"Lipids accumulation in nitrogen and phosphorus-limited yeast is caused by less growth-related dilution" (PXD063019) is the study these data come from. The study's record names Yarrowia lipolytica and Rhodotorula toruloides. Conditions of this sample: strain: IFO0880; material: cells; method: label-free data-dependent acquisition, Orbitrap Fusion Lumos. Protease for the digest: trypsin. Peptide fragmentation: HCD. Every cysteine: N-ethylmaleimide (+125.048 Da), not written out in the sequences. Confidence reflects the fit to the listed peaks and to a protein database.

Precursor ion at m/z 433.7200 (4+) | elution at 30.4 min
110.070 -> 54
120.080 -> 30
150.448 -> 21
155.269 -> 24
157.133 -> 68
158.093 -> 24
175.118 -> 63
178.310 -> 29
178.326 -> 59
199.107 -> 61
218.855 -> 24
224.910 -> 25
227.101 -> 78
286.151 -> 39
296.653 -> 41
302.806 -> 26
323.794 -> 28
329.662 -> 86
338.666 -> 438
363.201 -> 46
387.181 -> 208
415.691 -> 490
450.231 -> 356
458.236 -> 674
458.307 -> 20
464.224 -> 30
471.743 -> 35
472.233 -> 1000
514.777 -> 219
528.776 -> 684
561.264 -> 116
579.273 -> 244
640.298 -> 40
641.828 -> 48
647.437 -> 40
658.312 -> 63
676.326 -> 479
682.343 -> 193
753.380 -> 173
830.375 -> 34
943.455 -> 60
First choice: RREESDGLLPESTSR
ID confidence: near certain
Modified residues: none | Molecular formula: C69H118N24O28 | Mass error: -2.2 ppm | Cleavages seen: 9 of 14 | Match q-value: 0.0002 | Measured neutral mass: 1730.851 Da | Order not fixed by the main ion series: R1-E4, S5-D6, T13-S14
Fragment annotation: {"y1-NH3": 158.093, "y1": 175.118, "int PE-CO": 199.107, "int PE": 227.101, "b4++": 286.151, "y6++": 338.666, "y3": 363.201, "b6++": 387.181, "b7++": 415.691, "y4": 450.231, "y9-NH3++": 471.743, "b8++": 472.233, "b9++": 528.776, "y5-H2O": 561.264, "y5": 579.273, "b11++": 641.828, "y6-H2O": 658.312, "y6": 676.326, "b7": 830.375, "b8": 943.455}